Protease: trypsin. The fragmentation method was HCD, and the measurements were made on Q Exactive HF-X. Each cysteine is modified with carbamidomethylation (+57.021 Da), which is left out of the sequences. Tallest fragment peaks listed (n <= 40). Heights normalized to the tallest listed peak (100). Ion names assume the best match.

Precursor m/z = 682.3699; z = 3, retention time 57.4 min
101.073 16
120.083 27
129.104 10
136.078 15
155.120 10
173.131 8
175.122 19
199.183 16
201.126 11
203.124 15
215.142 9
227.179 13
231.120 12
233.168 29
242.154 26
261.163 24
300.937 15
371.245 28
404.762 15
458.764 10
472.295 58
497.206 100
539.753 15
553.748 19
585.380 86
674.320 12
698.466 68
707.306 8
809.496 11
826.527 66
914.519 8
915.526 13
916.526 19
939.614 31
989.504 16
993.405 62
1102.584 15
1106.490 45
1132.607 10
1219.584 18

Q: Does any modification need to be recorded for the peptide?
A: Modifications to report: none.

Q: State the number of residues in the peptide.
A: 18 residues.

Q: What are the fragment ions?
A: 101.07 = imm(Q); 175.12 = y1; 199.18 = internal IL-CO; 215.14 = internal IT; 227.18 = internal IL; 242.15 = internal LQ; 371.25 = y3; 404.76 = y7-H2O(2+); 472.30 = y4; 497.21 = b9(2+); 553.75 = b10(2+); 585.38 = y5; 674.32 = b12(2+); 698.47 = y6; 707.31 = b6; 809.50 = y7-NH3; 826.53 = y7; 939.61 = y8; 993.41 = b9; 1106.49 = b10; 1219.58 = b11

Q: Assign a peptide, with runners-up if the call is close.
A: PVDHEEGNDILQLITPVR
Conf.: 99%